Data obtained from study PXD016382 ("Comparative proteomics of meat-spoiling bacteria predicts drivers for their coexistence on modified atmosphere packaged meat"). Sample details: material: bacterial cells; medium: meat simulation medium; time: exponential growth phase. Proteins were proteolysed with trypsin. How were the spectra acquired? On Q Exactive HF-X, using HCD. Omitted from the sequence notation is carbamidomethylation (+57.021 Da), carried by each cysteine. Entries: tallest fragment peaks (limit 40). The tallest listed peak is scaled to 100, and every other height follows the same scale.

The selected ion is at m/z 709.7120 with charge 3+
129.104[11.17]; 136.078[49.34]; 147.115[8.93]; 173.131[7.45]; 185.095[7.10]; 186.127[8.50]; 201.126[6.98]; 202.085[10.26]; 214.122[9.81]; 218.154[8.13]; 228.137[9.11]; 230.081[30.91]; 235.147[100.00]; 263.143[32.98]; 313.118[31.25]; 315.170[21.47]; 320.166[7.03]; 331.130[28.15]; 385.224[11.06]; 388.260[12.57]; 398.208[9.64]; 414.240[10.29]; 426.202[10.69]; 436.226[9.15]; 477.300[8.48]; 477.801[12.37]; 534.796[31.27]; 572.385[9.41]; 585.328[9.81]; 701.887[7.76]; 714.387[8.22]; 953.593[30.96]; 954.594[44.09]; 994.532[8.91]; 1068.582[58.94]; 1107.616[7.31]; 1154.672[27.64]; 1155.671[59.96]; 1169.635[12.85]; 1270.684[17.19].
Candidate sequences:
1) DNTISINVTTPSGIETVHTK	very high, 99%
Modifications: none; Chemical formula: C90H151N25O34; Calculated monoisotopic mass: 2126.0855 Da; Precursor error: +13.5 ppm; Share of listed intensity explained: 37%; Bond coverage: 9 of 19
Peak identities:
129.104[11.17] y1-18; 136.078[49.34] ?; 147.115[8.93] y1; 173.131[7.45] ?; 185.095[7.10] ?; 186.127[8.50] ?; 201.126[6.98] ?; 202.085[10.26] a2; 214.122[9.81] ?; 218.154[8.13] ?; 228.137[9.11] ?; 230.081[30.91] b2; 235.147[100.00] ?; 263.143[32.98] ?; 313.118[31.25] b3-18; 315.170[21.47] int(SIN); 320.166[7.03] ?; 331.130[28.15] b3; 385.224[11.06] y3; 388.260[12.57] ?; 398.208[9.64] ?; 414.240[10.29] y7^2+; 426.202[10.69] b4-18; 436.226[9.15] ?; 477.300[8.48] ?; 477.801[12.37] ?; 534.796[31.27] y10^2+; 572.385[9.41] ?; 585.328[9.81] ?; 701.887[7.76] ?; 714.387[8.22] y6; 953.593[30.96] ?; 954.594[44.09] ?; 994.532[8.91] ?; 1068.582[58.94] y10; 1107.616[7.31] ?; 1154.672[27.64] ?; 1155.671[59.96] ?; 1169.635[12.85] y11; 1270.684[17.19] y12.
Likely interfering peptide: YVGGSPANVAIGLAK (2+), giving y2 218.154, b2 263.143, b3 320.166, y4 388.260, y6 572.385, y10 953.593, y13 1154.672